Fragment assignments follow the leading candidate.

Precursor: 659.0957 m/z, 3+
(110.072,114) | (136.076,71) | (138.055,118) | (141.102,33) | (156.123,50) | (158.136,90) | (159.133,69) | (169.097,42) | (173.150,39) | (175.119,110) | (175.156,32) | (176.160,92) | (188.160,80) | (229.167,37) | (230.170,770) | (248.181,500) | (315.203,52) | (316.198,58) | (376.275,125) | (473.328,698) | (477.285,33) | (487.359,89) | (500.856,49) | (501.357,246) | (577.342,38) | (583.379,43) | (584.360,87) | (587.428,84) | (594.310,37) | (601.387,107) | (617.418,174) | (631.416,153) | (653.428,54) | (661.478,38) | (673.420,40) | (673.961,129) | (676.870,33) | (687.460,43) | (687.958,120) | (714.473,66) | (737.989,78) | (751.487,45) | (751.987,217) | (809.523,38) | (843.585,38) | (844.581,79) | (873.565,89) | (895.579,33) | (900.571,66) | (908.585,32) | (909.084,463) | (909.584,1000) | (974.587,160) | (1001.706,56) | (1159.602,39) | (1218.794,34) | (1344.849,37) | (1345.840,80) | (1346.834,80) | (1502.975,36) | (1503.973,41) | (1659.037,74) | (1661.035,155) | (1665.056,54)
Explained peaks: 376.275 = y1 +K(+229.16) | 473.328 = y2 +P | 601.387 = y3 +Q | 714.473 = y4 +I | 974.587 = y6 +PY | 587.428 = b1 +(+229.16)-K(+229.16) | 1001.706 = b3 +GK(+229.16) | 501.357 = b3^2 | 631.416 = b5^2 +PY | 687.958 = b6^2 +I | 1502.975 = b7 +Q | 751.987 = b7^2 | 583.379 = y3-H2O | 584.360 = y3-NH3 | 653.428 = precursor-NH3^3 | 136.076 = imm. Y | 230.170 = whole tag | 1503.973 = b7 13C
Call: (+229.16)-K(+229.16)GK(+229.16)PYIQPK(+229.16)
Posterior probability: 99%
Mods: a TMT 6/10/11-plex tag on the N-terminus, a TMT 6/10/11-plex tag on K1, a TMT 6/10/11-plex tag on K3 and a TMT 6/10/11-plex tag on K9; Calculated mass: 1974.2801 Da; Share of listed intensity explained: 40%; Bonds covered: 6 of 8; Source protein: Tropomodulin 4 (TMOD4, F6ZCV2); Residues the ladder does not order: G2-K3, P4-Y5

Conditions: Sample organism: Equus caballus. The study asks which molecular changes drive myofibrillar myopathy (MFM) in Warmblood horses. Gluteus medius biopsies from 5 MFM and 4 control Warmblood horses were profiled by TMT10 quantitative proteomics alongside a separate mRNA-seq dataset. Experimental condition: strain: Warmblood; material: gluteus medius muscle; mixed groups: myofibrillar myopathy and control horses in one TMT10 set; extract: RIPA buffer protein extract, tryptic peptides. The proteins underwent trypsin digestion. Note that the instrument was Q Exactive HF.